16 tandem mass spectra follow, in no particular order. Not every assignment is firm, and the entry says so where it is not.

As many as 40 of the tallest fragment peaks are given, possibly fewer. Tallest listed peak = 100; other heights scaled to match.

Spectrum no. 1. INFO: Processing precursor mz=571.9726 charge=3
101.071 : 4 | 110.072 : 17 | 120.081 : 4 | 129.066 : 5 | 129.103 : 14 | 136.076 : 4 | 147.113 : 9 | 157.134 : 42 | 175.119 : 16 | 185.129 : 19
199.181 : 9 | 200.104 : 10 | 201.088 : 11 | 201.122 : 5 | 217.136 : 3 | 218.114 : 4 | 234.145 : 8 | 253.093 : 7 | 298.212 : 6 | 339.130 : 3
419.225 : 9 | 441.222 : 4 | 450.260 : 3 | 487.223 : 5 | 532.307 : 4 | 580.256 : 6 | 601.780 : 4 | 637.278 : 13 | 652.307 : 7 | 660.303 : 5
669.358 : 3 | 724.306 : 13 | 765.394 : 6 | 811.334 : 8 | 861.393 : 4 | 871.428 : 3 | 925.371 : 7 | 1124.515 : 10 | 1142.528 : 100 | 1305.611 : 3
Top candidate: AILLTHGHSDHIGGASK
Confidence: very high
Theoretical neutral mass: 1712.8958 Da | From protein: Probable metallo-hydrolase YybB (yybB, P37502) | Protein's organism: Bacillus subtilis | Precursor neutral mass: 1712.896 Da
Fragment ions: Imm-H (110.072) | y1-H2O+ (129.103) | y1+ (147.113) | a2+ (157.134) | b2+ (185.129) | y2+ (234.145) | b3+ (298.212) | y5+ (419.225) | y6+ (532.307) | y12++ (601.780) | y13++ (652.307) | y7+ (669.358) | y15++ (765.394) | y9+ (871.428)

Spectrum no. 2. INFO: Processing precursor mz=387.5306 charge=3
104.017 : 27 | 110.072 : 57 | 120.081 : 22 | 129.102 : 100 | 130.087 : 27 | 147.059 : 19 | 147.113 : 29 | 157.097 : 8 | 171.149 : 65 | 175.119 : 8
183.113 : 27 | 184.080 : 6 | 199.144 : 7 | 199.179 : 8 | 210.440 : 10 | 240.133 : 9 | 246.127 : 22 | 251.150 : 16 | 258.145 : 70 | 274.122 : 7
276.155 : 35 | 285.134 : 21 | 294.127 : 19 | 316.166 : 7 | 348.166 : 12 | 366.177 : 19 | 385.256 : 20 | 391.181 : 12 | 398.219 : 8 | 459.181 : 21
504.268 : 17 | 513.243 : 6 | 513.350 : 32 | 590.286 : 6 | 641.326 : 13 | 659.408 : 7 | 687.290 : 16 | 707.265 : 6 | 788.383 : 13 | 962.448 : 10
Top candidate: VVC[+71.0371]FHLDEK
Confidence: high
From protein: Uncharacterized protein YwrF (ywrF, O05220) | Protein's organism: Bacillus subtilis | Precursor neutral mass: 1159.570 Da
Fragment ions: Imm-H (110.072) | Imm-F (120.081) | y1-H2O+ (129.102) | y1-NH3+ (130.087) | y1+ (147.113) | a2+ (171.149) | b2+ (199.144) | internal VC[+71.0371]-CO (246.127) | internal HL (251.150) | y2-H2O+ (258.145) | internal VC[+71.0371] (274.122) | y2+ (276.155) | internal FH (285.134) | internal HLD (366.177) | y3+ (391.181) | internal FHL (398.219) | internal C[+71.0371]FH (459.181) | y4+ (504.268) | internal FHLD (513.243) | y5+ (641.326) | y6+ (788.383) | y7+ (962.448)

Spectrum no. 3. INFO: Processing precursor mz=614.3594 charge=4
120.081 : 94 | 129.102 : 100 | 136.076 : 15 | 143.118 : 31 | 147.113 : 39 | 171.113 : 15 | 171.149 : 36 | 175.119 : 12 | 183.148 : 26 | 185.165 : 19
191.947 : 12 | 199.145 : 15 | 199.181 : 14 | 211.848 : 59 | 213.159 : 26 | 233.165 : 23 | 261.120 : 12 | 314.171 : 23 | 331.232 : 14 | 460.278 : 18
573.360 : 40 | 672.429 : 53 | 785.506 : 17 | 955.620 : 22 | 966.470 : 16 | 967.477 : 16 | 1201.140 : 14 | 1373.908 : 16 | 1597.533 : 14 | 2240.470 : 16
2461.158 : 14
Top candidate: LKAGDKAAVFGC[+71.0371]GPIGLLVIEALK
Confidence: high
From protein: (R,R)-butanediol dehydrogenase (bdhA, O34788) | Protein's organism: Bacillus subtilis | Precursor neutral mass: 2453.408 Da
Fragment ions: Imm-F (120.081) | y1-H2O+ (129.102) | y1+ (147.113) | internal IEA (314.171) | y3+ (331.232) | y4+ (460.278) | y5+ (573.360) | y6+ (672.429) | y7+ (785.506) | y9+ (955.620)

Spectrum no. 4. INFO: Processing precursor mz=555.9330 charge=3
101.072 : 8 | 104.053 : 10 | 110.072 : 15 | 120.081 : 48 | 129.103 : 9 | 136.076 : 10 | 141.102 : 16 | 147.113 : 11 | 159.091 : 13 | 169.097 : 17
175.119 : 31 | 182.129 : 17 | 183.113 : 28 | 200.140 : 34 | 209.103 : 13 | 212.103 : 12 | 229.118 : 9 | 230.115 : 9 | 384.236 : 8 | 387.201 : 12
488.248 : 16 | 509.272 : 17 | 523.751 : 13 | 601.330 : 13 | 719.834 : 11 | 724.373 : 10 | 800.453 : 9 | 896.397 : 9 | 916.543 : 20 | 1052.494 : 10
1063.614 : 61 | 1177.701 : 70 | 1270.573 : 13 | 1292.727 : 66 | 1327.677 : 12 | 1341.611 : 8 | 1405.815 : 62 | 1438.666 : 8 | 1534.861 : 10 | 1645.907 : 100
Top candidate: none found
Precursor neutral mass: 1664.777 Da

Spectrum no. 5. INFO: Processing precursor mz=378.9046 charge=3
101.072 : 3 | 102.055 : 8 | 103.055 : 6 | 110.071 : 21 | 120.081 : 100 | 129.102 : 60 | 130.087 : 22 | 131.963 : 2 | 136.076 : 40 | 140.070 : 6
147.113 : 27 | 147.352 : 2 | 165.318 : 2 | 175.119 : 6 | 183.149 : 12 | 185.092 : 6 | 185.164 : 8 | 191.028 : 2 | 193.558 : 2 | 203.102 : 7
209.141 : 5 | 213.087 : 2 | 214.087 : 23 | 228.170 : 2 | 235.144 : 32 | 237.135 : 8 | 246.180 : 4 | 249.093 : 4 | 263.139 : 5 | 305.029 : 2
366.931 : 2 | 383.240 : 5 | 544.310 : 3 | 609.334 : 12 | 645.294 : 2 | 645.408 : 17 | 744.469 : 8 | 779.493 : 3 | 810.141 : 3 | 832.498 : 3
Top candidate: KVYVSARALK
Confidence: high
Theoretical neutral mass: 1133.6921 Da | From protein: Large ribosomal subunit protein bL28 (rpmB, P37807) | Protein's organism: Bacillus subtilis | Precursor neutral mass: 1133.692 Da
Fragment ions: y1-H2O+ (129.102) | y1-NH3+ (130.087) | Imm-Y (136.076) | y1+ (147.113) | b2+ (228.170) | y6+ (645.408) | y7+ (744.469)

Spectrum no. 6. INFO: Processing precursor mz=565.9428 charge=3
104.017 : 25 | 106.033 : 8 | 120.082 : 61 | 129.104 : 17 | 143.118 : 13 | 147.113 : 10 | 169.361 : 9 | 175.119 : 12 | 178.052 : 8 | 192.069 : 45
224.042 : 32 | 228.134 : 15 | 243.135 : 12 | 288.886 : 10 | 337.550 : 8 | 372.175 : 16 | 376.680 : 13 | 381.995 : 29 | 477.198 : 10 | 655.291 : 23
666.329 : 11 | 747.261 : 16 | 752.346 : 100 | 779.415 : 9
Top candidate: LEEMQSILPSYEEK
Confidence: high
Theoretical neutral mass: 1694.8073 Da | From protein: Uncharacterized protein YceH (yceH, O34833) | Protein's organism: Bacillus subtilis | Precursor neutral mass: 1694.807 Da
Fragment ions: y1-H2O+ (129.104) | y1+ (147.113) | b2+ (243.135) | b3+ (372.175) | y6++ (376.680) | internal PSYE (477.198) | y5+ (655.291) | y6+ (752.346)

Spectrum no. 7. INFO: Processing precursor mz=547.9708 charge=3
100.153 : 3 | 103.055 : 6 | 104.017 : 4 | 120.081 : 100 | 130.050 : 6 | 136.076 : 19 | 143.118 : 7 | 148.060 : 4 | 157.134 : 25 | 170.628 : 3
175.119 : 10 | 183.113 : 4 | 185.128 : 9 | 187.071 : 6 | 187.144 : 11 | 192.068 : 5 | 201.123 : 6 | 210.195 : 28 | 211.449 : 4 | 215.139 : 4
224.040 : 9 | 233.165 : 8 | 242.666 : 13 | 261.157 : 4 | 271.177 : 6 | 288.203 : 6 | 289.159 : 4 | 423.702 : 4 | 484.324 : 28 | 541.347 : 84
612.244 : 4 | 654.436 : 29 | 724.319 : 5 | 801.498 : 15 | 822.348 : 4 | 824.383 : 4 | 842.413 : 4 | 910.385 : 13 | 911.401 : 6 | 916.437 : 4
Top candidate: IGNGLDDGVFLGPVIR
Confidence: high
Theoretical neutral mass: 1640.8886 Da | From protein: Malonate-semialdehyde dehydrogenase (iolA, P42412) | Protein's organism: Bacillus subtilis | Precursor neutral mass: 1640.891 Da
Fragment ions: Imm-F (120.081) | a2+ (143.118) | y1+ (175.119) | internal FL-CO (233.165) | y4++ (242.666) | internal FL (261.157) | y5++ (271.177) | y2+ (288.203) | y4+ (484.324) | y5+ (541.347) | y6+ (654.436) | y7+ (801.498) | b9-NH3+ (824.383)

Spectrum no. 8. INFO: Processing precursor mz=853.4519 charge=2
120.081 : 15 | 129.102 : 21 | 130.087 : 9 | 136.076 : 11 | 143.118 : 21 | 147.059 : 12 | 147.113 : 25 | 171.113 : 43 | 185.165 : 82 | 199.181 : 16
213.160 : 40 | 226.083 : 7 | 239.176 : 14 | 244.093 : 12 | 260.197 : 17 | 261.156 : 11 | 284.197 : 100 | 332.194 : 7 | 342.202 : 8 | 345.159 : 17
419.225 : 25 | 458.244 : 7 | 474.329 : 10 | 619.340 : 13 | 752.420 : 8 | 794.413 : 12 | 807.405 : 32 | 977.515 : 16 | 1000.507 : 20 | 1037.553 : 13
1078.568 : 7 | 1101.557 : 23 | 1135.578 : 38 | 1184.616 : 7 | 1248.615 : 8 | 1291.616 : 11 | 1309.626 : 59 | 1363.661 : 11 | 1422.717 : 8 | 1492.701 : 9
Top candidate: GILIC[+71.0371]GTGIGMSISANK
Confidence: high
From protein: Putative sugar phosphate isomerase YwlF (ywlF, P39156) | Protein's organism: Bacillus subtilis | Precursor neutral mass: 1704.889 Da
Fragment ions: y1-H2O+ (129.102) | y1-NH3+ (130.087) | a2+ (143.118) | y1+ (147.113) | b2+ (171.113) | y2+ (261.156) | b3+ (284.197) | y3+ (332.194) | internal IC[+71.0371]G (345.159) | y4+ (419.225) | internal LIC[+71.0371]G (458.244) | y6+ (619.340) | y8+ (807.405) | y10+ (977.515) | y12+ (1135.578) | y13-H2O+ (1291.616) | y13+ (1309.626) | y14+ (1422.717)

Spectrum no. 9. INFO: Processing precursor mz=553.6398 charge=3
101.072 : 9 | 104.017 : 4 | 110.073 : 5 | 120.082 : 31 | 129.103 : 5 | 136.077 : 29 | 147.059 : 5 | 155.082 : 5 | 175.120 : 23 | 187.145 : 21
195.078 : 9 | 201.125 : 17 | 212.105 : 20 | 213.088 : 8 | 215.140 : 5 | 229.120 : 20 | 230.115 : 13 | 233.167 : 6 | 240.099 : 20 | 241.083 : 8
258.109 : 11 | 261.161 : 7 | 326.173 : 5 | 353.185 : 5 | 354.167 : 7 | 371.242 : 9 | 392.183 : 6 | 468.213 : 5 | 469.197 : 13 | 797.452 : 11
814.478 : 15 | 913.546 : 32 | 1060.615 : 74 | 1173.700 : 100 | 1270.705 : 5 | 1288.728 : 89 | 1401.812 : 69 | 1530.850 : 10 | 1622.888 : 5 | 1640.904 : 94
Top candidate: QELDLFVC[+71.0371]LRPVR
Confidence: high
From protein: Isocitrate dehydrogenase [NADP] (icd, P39126) | Protein's organism: Bacillus subtilis | Precursor neutral mass: 1657.898 Da
Fragment ions: a1+ (101.072) | Imm-F (120.082) | y1+ (175.120) | internal LD-CO (201.125) | internal LD (229.120) | a2+ (230.115) | internal LF-CO (233.167) | b2-H2O+ (240.099) | b2-NH3+ (241.083) | b2+ (258.109) | internal LF (261.161) | b3-H2O+ (353.185) | b3-NH3+ (354.167) | y3+ (371.242) | b4-H2O+ (468.213) | b4-NH3+ (469.197) | y6-NH3+ (797.452) | y6+ (814.478) | y7+ (913.546) | y8+ (1060.615) | y9+ (1173.700) | y10+ (1288.728) | y11+ (1401.812) | y12+ (1530.850)

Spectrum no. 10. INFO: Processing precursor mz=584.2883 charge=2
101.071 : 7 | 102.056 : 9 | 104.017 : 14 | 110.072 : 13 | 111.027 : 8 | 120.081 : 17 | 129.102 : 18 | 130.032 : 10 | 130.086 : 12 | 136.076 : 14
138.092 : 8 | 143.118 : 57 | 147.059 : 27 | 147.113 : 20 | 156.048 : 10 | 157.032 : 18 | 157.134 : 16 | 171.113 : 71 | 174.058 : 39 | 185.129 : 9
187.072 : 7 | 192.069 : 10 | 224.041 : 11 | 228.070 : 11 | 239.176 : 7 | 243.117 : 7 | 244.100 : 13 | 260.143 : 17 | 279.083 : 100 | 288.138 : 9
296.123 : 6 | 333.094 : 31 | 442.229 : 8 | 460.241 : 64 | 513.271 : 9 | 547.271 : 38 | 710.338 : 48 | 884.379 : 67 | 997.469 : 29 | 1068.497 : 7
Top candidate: VALC[+71.0371]YSPSEK
Confidence: high
From protein: 5-deoxy-glucuronate isomerase (iolB, P42413) | Protein's organism: Bacillus subtilis | Precursor neutral mass: 1166.562 Da
Fragment ions: Imm-E (102.056) | y1-H2O+ (129.102) | y1-NH3+ (130.086) | Imm-Y (136.076) | a2+ (143.118) | y1+ (147.113) | internal AL-CO (157.134) | b2+ (171.113) | internal AL (185.129) | internal LC[+71.0371]-CO (260.143) | internal LC[+71.0371] (288.138) | y4-H2O+ (442.229) | y4+ (460.241) | y5+ (547.271) | y6+ (710.338) | y7+ (884.379) | y8+ (997.469) | y9+ (1068.497)

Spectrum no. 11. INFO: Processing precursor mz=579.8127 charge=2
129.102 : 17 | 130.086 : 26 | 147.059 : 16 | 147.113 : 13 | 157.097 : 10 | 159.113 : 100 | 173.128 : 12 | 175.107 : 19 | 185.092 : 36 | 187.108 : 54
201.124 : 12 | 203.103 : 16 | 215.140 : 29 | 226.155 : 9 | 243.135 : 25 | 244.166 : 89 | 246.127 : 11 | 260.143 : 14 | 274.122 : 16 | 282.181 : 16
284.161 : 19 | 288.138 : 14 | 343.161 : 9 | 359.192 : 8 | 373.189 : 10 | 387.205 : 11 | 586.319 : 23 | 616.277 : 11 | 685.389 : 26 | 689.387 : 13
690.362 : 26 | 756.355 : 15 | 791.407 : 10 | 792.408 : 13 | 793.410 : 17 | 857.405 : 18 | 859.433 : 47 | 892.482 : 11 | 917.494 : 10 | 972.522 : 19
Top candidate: SVIC[+71.0371]VVQDPK
Confidence: high
From protein: Recombination protein RecR (recR, P24277) | Protein's organism: Bacillus subtilis | Precursor neutral mass: 1157.611 Da
Fragment ions: y1-H2O+ (129.102) | y1-NH3+ (130.086) | y1+ (147.113) | a2+ (159.113) | b2+ (187.108) | y2-H2O+ (226.155) | y2+ (244.166) | internal C[+71.0371]V-CO (246.127) | internal IC[+71.0371]-CO (260.143) | internal C[+71.0371]V (274.122) | b3-H2O+ (282.181) | internal IC[+71.0371] (288.138) | internal VQD (343.161) | y3+ (359.192) | internal C[+71.0371]VV (373.189) | internal VIC[+71.0371] (387.205) | y5+ (586.319) | y6+ (685.389) | y7+ (859.433) | y8+ (972.522)

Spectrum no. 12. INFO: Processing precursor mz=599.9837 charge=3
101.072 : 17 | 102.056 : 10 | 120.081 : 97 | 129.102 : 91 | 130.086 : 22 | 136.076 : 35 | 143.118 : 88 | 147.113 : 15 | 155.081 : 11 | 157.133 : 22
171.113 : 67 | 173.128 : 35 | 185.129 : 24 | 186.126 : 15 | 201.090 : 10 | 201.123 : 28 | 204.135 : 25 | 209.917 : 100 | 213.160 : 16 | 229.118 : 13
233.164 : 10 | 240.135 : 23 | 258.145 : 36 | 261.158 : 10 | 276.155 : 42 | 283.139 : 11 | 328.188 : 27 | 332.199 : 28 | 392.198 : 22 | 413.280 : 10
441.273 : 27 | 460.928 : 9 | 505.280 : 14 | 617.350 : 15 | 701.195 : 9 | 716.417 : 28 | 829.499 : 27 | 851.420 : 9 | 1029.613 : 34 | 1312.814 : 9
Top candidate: IAFLFPGQGSQFIGMGK
Confidence: high
Theoretical neutral mass: 1796.9284 Da | From protein: Malonyl CoA-acyl carrier protein transacylase (fabD, P71019) | Protein's organism: Bacillus subtilis | Precursor neutral mass: 1796.929 Da
Fragment ions: Imm-Q (101.072) | Imm-F (120.081) | y1-H2O+ (129.102) | y1-NH3+ (130.086) | y1+ (147.113) | a2+ (157.133) | b2+ (185.129) | y2-H2O+ (186.126) | y2+ (204.135) | internal PGQ (283.139) | b3+ (332.199) | y4+ (392.198) | y5+ (505.280)

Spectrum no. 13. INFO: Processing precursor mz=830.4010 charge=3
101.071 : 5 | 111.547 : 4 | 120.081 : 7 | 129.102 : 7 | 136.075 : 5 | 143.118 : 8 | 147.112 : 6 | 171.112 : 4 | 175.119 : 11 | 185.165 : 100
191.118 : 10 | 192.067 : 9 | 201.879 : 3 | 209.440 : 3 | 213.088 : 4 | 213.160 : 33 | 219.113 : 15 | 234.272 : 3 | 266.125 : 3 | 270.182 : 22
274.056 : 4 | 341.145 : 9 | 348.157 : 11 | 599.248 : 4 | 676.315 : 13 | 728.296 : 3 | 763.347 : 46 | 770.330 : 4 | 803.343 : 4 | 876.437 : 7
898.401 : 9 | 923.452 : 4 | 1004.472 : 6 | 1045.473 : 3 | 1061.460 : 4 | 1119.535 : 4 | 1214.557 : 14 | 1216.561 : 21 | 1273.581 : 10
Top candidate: LVGLEGFEHQYPDQLSGGMQQR
Confidence: high
Theoretical neutral mass: 2488.1805 Da | From protein: Glycine betaine transport ATP-binding protein OpuAA (opuAA, P46920) | Protein's organism: Bacillus subtilis | Precursor neutral mass: 2488.181 Da
Fragment ions: Imm-Q (101.071) | Imm-F (120.081) | Imm-Y (136.075) | internal GL-CO (143.118) | internal GL (171.112) | y1+ (175.119) | a2+ (185.165) | internal PD (213.088) | b2+ (213.160) | internal HQ (266.125) | b3+ (270.182) | internal PDQ (341.145) | y6+ (676.315) | y7+ (763.347) | y8+ (876.437) | y18-NH3++ (1045.473) | y10+ (1119.535) | y11+ (1216.561)

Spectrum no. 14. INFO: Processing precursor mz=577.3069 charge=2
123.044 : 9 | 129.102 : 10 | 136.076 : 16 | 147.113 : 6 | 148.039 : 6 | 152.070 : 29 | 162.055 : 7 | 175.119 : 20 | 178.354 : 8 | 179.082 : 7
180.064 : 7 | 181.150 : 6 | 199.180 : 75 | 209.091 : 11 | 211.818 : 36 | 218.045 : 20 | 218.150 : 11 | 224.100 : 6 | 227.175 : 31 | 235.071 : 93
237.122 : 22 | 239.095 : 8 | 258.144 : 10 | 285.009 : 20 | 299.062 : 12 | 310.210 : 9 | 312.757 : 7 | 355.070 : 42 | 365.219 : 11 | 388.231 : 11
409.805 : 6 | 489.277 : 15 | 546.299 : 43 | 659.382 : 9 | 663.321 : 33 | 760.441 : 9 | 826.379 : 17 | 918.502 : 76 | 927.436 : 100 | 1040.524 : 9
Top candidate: ILTYC[+71.0371]TGGVR
Confidence: high
From protein: tRNA uridine(34) hydroxylase (trhO, O31457) | Protein's organism: Bacillus subtilis | Precursor neutral mass: 1152.599 Da
Fragment ions: Imm-Y (136.076) | y1+ (175.119) | a2+ (199.180) | b2+ (227.175) | b3-H2O+ (310.210) | y4+ (388.231) | y5+ (489.277) | y6+ (663.321) | y7+ (826.379) | y8+ (927.436) | y9+ (1040.524)

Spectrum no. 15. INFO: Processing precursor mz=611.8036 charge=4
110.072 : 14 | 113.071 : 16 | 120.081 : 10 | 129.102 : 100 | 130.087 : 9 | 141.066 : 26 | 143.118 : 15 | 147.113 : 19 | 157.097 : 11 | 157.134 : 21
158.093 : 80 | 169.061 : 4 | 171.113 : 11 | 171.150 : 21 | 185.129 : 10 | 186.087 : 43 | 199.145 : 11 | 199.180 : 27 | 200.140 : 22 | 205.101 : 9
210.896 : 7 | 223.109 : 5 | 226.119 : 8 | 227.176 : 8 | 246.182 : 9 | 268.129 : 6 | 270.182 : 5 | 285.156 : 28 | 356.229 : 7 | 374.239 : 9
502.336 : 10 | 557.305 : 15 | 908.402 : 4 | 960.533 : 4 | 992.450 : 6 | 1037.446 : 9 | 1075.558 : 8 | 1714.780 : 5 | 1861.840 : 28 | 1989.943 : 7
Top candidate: NAVVAKFEDEEHDEDTIKQVK
Confidence: very high
Theoretical neutral mass: 2443.1867 Da | From protein: Polyribonucleotide nucleotidyltransferase (pnp, P50849) | Protein's organism: Bacillus subtilis | Precursor neutral mass: 2443.185 Da
Fragment ions: Imm-H (110.072) | Imm-F (120.081) | y1-H2O+ (129.102) | y1-NH3+ (130.087) | internal AV-CO (143.118) | y1+ (147.113) | a2+ (158.093) | b2-NH3+ (169.061) | internal AV (171.113) | internal VV-CO (171.150) | b2+ (186.087) | internal VV (199.145) | internal AK (200.140) | y2+ (246.182) | b3-NH3+ (268.129) | internal AVV (270.182) | b3+ (285.156) | y3-H2O+ (356.229) | y3+ (374.239) | y4+ (502.336) | y8+ (960.533) | y9+ (1075.558) | y14+ (1714.780) | y15+ (1861.840) | y16+ (1989.943)

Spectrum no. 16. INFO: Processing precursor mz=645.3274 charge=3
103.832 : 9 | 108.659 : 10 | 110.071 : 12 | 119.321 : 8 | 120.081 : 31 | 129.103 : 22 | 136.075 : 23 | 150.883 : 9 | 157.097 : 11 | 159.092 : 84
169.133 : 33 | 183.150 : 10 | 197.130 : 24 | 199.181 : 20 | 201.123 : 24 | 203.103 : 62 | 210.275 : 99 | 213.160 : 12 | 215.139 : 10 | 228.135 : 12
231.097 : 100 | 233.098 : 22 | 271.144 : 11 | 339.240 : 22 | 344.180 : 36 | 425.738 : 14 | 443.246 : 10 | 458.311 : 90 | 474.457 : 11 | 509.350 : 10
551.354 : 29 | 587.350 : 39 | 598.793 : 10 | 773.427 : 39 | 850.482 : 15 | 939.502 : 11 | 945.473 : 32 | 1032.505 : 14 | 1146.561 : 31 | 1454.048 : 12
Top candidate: TELVTMINSGDWEGLLR
Confidence: very high
Theoretical neutral mass: 1932.9615 Da | From protein: Putative mannose-6-phosphate isomerase YvyI (yvyI, P39841) | Protein's organism: Bacillus subtilis | Precursor neutral mass: 1932.960 Da
Fragment ions: Imm-W (159.092) | internal VT (201.123) | a2+ (203.103) | internal LV (213.160) | internal IN (228.135) | b2+ (231.097) | b3+ (344.180) | b4+ (443.246) | y4+ (458.311) | y5+ (587.350) | y6+ (773.427) | y8+ (945.473) | y9+ (1032.505) | y10+ (1146.561)

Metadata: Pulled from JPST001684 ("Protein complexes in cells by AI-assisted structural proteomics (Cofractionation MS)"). Source organism: Bacillus subtilis subsp. subtilis str. 168. B. subtilis 168 cells crosslinked in cell with DSSO or untreated, lysed, native size-exclusion co-fractionation, trypsin digestion, C18 cleanup; label-free LC-MS/MS on Q Exactive HF with Ultimate 3000, 90 min gradient; MaxQuant peak lists. The peptides result from digestion with trypsin.